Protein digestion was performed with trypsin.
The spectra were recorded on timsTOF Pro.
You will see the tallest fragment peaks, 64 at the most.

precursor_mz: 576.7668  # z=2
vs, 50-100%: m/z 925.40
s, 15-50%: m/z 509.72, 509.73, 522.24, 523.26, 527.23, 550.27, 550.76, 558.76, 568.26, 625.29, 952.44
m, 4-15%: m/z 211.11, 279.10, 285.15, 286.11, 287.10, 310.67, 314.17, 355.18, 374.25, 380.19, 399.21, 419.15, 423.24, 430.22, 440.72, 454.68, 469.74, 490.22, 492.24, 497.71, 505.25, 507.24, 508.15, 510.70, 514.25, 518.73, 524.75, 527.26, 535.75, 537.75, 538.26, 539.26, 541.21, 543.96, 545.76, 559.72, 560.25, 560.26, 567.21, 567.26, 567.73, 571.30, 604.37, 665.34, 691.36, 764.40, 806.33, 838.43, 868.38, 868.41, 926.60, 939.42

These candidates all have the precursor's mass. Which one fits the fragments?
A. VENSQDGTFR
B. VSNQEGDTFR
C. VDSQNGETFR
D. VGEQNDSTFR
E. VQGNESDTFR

E. Matched b and y fragment ions: 2 for A, 3 for B, 2 for C, 3 for D and 7 for E.

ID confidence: 99%
Fragment annotation: y8 925.40; y9^2+ 527.23; prec-NH3^2+ 568.26; y5 625.29; y3 423.24; y4 538.26; y7 868.38; y8-NH3^2+ 454.68; y9-NH3^2+ 518.73; b3 285.15; b2-NH3 211.11